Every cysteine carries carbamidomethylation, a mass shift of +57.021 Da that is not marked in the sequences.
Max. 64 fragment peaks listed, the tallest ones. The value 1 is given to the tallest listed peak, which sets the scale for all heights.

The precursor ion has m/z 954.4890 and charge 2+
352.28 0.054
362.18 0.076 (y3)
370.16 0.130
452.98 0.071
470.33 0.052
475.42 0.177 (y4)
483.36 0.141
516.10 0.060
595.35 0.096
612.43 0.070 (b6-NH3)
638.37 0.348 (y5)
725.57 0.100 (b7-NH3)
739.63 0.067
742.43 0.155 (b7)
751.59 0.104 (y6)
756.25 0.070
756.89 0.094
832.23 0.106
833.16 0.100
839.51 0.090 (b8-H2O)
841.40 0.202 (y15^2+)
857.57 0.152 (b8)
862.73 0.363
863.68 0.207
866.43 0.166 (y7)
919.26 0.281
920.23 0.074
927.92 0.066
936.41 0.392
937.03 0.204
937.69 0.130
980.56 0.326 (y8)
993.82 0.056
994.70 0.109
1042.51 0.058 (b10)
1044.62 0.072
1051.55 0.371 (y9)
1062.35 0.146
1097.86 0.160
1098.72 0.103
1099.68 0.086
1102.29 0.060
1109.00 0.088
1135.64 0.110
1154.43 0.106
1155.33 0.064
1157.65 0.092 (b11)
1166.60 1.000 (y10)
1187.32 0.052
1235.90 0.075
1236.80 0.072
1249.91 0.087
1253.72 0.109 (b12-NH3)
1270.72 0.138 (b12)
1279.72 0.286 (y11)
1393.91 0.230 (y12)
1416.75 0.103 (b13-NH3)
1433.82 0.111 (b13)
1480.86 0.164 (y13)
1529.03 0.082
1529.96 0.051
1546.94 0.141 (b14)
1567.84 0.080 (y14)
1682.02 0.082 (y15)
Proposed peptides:
- IINSSNLDANDIYLTNK (prob. 99%)
PTMs: none
Chemical formula: C82H134N22O30
Error: -0.1 ppm
Explained intensity: 53%
Cleavages seen: 13 of 16
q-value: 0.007
Taxon: Staphylococcus aureus
Specificity: one end was not made by the enzyme
Residues whose order the peaks leave open: T15-K17

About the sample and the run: The sample under study is from Staphylococcus aureus subsp. aureus str. Newman. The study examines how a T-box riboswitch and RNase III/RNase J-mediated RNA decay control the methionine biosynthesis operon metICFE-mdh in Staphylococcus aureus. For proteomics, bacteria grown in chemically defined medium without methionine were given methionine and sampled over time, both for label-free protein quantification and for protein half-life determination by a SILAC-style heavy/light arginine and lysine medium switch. Sample conditions: strain: Newman; material: cells; medium: chemically defined medium without methionine; treatment: methionine addition after methionine deprivation; dose: 10 mM methionine. For digestion, trypsin was used. The fragment scans are low resolution (about ±0.5 m/z).